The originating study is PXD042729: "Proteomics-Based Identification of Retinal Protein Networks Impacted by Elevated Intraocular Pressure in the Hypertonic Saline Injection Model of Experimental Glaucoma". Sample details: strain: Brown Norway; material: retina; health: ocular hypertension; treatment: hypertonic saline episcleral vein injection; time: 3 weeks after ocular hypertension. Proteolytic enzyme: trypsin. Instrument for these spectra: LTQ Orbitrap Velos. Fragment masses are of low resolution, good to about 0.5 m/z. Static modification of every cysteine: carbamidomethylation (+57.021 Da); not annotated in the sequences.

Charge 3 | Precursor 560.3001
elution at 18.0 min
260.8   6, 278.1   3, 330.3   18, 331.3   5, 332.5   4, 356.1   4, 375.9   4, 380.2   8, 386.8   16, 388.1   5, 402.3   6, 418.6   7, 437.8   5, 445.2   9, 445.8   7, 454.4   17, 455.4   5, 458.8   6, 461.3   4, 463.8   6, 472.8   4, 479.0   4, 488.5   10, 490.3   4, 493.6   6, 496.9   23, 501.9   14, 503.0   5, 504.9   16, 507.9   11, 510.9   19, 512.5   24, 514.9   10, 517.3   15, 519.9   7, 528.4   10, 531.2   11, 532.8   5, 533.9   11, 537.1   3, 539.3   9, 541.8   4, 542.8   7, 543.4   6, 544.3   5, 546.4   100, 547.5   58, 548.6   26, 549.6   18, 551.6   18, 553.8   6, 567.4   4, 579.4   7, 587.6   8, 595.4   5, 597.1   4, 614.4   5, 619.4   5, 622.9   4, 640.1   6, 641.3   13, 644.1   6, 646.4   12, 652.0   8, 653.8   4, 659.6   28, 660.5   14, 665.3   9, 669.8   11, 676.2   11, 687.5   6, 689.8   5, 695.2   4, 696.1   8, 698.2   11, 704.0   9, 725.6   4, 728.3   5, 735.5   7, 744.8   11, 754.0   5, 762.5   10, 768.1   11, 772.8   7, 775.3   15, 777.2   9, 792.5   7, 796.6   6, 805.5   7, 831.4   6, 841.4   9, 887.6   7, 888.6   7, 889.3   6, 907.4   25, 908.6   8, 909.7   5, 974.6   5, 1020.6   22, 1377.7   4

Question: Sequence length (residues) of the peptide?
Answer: Residues: 15.

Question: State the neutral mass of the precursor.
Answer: M = (m/z − 1.00728) × 3 = 1677.878 Da.

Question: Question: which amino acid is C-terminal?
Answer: It is lysine (K).

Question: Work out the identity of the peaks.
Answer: [(546.4, "y5"), (659.6, "y6"), (907.4, "b8"), (1020.6, "b9"), (510.9, "b9 2+"), (330.3, "y6 2+"), (454.4, "b8 2+"), (386.8, "y7 2+"), (660.5, "y6 iso1"), (501.9, "b9-H2O 2+"), (646.4, "b6-H2O"), (528.4, "y5-H2O"), (445.2, "b8-H2O 2+"), (652.0, "y12 2+"), (887.6, "y8"), (792.5, "b7"), (402.3, "y3"), (567.4, "b10 2+")]

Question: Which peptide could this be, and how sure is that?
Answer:
  GRYEASQDLLGSVRK	0.99

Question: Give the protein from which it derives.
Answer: Ciliary rootlet coiled-coil, rootletin (Crocc, A0A8I5ZN13), residues 542 to 556.

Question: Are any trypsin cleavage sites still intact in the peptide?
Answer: Missed sites: 2, after R2 and R14.

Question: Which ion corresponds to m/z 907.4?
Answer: The ion at m/z 907.4 is b8, corresponding to the first 8 residues (GRYEASQD), charge 1+.

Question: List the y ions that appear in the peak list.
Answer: y3, y5, y6, y7, y8 and y12.